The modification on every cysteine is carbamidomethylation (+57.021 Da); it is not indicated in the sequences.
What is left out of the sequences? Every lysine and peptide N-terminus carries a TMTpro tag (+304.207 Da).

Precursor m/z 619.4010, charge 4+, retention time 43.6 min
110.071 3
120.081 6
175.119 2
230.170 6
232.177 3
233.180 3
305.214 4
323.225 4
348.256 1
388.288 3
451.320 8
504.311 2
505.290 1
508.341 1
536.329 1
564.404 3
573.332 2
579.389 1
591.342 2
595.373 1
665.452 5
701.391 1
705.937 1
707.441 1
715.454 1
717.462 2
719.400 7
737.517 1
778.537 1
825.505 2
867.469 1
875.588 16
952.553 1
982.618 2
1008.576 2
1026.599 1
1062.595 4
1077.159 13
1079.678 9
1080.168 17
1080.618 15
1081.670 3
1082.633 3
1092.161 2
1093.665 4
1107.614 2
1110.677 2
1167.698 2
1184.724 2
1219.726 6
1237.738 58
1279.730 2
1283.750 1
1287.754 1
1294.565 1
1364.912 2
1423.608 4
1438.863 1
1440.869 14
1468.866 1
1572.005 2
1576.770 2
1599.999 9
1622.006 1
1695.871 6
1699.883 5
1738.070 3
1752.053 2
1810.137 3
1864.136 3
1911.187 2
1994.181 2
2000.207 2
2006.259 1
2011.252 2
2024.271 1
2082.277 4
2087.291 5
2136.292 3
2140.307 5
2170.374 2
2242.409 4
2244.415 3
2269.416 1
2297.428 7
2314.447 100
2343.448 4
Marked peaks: 305.214 [whole tag] | 451.320 [y1] | 564.404 [y2] | 665.452 [y3] | 737.517 [b1] | 778.537 [y4] | 875.588 [y5] | 982.618 [b4] | 1110.677 [b5] | 1167.698 [b6] | 1364.912 [y7] | 1572.005 [a7] | 1599.999 [b7] | 1738.070 [y11] | 1810.137 [b9] | 1911.187 [b10] | 2006.259 [b11-H2O] | 2024.271 [b11]
Match: KSSAQGKPLTLK (90%)
Modifications: only the fixed ones; Precursor mass error: +0.4 ppm; Cleavages seen: 9 of 11; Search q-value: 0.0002; Observed mass: 2473.575 Da; Residues the ladder does not order: S2-A4

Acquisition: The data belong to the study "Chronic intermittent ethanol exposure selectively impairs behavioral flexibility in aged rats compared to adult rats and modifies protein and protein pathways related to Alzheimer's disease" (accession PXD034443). organism=Rattus norvegicus. Sample details: material: hippocampus; time: aged (70 weeks old at start); tmt mix: ethanol gavage and water gavage rats; fraction: 1. Enzyme: trypsin. Instrument used: Q Exactive HF.